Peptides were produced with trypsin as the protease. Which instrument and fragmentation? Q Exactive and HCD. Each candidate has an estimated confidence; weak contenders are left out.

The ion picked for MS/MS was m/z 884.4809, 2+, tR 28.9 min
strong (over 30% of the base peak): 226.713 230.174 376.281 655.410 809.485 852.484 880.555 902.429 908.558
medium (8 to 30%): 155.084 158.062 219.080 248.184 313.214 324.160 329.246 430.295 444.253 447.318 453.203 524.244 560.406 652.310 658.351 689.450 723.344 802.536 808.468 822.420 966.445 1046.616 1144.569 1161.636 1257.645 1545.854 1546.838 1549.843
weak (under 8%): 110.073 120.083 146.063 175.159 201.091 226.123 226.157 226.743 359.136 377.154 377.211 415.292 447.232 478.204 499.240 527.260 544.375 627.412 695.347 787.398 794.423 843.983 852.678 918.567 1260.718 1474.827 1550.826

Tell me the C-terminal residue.
Lysine, K.

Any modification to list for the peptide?
Yes - a TMT 6/10/11-plex tag on the N-terminus, oxidation on M1 and a TMT 6/10/11-plex tag on K11.

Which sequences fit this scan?
[TMT6plex]-M[Oxidation]MVDEDLELAK[TMT6plex] 95%

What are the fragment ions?
230.174 = whole tag; 376.281 = y1; 377.211 = b1; 430.295 = y2-NH3; 444.253 = b2-CH4SO; 447.318 = y2; 560.406 = y3; 658.351 = b4-CH4SO; 689.450 = y4; 787.398 = b5-CH4SO; 802.536 = y5; 852.484 = parent-CH4SO^2+; 902.429 = b6-CH4SO; 1046.616 = y7; 1144.569 = b8-CH4SO; 1161.636 = y8; 1257.645 = b9-CH4SO; 1260.718 = y9